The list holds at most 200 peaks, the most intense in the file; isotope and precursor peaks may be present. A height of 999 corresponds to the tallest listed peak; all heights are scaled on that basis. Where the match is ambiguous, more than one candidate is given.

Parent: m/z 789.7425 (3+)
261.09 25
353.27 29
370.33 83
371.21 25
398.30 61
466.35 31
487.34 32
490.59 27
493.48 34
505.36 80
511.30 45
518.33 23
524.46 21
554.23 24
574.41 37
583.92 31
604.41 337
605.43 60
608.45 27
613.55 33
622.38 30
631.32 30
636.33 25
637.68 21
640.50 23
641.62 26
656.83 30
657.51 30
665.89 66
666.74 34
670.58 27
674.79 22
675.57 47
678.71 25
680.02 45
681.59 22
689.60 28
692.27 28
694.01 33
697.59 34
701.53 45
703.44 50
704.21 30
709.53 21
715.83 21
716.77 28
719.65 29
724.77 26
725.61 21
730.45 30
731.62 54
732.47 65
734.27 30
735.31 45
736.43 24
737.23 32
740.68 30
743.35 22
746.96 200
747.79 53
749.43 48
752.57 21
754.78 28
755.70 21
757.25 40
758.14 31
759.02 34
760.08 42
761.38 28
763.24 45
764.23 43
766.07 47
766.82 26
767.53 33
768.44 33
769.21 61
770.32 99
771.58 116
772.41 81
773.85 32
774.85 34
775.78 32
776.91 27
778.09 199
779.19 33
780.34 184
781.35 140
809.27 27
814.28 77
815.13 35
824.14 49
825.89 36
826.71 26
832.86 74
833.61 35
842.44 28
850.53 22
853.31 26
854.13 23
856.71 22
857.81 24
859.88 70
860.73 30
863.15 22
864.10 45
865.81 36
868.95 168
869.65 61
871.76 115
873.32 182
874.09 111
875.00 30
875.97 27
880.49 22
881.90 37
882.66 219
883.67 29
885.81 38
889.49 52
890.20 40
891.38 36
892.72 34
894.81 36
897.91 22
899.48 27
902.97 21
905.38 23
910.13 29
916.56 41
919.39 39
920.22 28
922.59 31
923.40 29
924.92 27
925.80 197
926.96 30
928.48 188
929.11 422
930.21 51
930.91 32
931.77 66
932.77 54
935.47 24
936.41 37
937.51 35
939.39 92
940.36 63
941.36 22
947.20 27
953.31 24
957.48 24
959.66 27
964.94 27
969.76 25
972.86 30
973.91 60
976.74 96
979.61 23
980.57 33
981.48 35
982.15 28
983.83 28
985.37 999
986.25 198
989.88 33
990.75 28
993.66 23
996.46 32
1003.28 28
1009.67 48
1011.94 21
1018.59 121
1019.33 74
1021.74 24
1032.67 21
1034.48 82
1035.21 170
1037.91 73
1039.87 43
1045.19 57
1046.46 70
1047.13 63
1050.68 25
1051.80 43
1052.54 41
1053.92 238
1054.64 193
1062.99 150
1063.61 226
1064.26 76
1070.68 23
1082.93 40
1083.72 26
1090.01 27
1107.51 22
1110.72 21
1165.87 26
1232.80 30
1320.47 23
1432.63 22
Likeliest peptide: AGLGVLN[Deamidated]DTGITFGGYEPDLTKK - very low; or AGLGVLNDTGITFGGYEPDLTKK as its M+1 isotope - very low
Ion assignments for the first candidate: {"604.41": "y(5)", "871.76": "y(16)++", "929.11": "y(17)++", "985.37": "y(18)++", "1035.21": "y(19)++", "1063.61": "y(20)++", "398.30": "b(5)", "511.30": "b(6)", "842.44": "b(9)", "899.48": "b(10)", "882.66": "b(18)++", "1054.64": "y(20)-H2O++", "370.33": "a(5)", "605.43": "y(5) M+1"}

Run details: Species in the dataset: Bathymodiolus thermophilus and Bathymodiolus azoricus. Recorded for this sample: material: gill tissue. The proteins underwent trypsin digestion. Fragments were measured at unit resolution, so match them within 0.5 m/z.